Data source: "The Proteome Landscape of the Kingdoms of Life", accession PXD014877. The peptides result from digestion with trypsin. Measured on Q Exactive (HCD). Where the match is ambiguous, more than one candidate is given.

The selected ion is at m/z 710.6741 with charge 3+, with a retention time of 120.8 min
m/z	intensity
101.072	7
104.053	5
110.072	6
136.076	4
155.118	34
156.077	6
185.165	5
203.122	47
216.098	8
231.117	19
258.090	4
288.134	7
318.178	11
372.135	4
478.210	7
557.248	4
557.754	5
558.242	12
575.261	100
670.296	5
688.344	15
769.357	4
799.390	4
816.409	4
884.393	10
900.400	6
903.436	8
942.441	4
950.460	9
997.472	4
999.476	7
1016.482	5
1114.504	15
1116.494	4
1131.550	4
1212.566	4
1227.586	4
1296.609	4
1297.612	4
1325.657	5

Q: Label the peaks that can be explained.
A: y_5+ 575.261 | a_2+ 203.122 | b_2+ 231.117 | b_10+ 1114.504 | y_6+ 688.344 | y_3+ 318.178 | y_17++ 950.460 | y_8+ 903.436 | int(SQ) 216.098 | y_5++ 288.134 | immonium Q 101.072 | y_4+ 478.210 | b_9+ 999.476 | immonium H 110.072 | b_8+ 900.400 | b_10++ 557.754 | immonium M 104.053 | int(PC[+57.0215]N) 372.135 | int(PC[+57.0215]) 258.090 | b_11+ 1227.586 | b_12-H2O+ 13C 1297.612 | y_10+ 1131.550 | b_12-H2O+ 1296.609 | y_7+ 816.409

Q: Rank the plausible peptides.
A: VMAEANHFVDLSQIPC[+57.0215]NGK
Estimated probability: 0.99

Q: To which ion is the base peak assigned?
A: m/z: 575.261 | Ion: y_5+ | Description: the last 5 residues (PCNGK), charge 1+